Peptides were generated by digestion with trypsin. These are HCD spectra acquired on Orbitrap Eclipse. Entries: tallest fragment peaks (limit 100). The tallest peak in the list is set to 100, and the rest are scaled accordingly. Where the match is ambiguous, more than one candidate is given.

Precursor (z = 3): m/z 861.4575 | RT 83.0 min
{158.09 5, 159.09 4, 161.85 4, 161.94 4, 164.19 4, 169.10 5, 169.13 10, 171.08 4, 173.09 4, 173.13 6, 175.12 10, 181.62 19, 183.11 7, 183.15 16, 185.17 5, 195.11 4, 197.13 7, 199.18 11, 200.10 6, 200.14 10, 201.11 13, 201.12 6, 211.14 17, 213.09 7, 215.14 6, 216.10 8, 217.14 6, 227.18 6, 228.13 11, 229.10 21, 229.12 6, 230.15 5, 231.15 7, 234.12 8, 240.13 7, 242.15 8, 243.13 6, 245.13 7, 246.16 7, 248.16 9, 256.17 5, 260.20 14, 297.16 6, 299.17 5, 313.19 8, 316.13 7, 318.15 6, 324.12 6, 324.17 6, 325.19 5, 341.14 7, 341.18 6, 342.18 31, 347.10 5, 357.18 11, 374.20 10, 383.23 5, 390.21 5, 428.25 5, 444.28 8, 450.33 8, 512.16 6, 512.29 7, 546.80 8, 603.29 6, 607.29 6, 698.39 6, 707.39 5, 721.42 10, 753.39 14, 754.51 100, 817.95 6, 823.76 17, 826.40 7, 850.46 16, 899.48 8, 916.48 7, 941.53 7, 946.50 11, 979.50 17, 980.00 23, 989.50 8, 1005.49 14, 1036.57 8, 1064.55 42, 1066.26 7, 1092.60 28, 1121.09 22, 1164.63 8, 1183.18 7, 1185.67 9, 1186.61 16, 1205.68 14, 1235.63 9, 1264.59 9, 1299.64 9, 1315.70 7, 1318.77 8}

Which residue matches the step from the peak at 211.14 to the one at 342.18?
The distance between the peaks is 131.04, which fits the residue mass of methionine (M), 131.04.

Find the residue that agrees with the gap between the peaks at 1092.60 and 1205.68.
Difference 113.08, in line with leucine or isoleucine (L/I) (residue mass 113.08).

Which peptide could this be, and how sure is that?
  IPMLGIC[+57.0215]YGMQLINKEFGGTVLK (confidence 99%)

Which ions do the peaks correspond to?
183.15 a2, 211.14 b2, 216.10 internal GGT, 260.20 y2, 324.17 b3-H2O, 342.18 b3, 512.16 internal C[+57.0215]YGM, 512.29 b5, 546.80 y10²⁺, 721.42 y7, 817.95 y15²⁺, 823.76 y22³⁺, 850.46 y8, 899.48 y16²⁺, 979.50 y17²⁺, 980.00 y17²⁺ 13C, 1005.49 b9, 1064.55 y19²⁺, 1092.60 y10, 1121.09 y20²⁺, 1186.61 y21²⁺, 1205.68 y11, 1264.59 b11, 1318.77 y12